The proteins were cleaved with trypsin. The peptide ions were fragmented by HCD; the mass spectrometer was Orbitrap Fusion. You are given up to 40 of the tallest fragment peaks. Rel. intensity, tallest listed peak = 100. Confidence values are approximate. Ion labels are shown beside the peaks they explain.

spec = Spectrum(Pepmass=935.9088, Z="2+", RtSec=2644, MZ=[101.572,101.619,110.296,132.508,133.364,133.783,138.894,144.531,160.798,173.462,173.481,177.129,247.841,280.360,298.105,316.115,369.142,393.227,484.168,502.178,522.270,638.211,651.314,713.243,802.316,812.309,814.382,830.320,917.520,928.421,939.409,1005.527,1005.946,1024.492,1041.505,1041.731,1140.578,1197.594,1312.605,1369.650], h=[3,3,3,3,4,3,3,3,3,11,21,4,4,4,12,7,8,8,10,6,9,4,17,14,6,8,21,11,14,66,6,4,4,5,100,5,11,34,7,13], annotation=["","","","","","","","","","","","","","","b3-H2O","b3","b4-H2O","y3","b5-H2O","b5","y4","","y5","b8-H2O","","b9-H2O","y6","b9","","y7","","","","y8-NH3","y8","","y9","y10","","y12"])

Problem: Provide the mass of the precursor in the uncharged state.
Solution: 1869.803 Da, obtained as 2 × (m/z − 1.00728).

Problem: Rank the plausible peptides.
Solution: EADADGDGVINYEEFAR
Reliability: 99%
Other possibilities: nothing close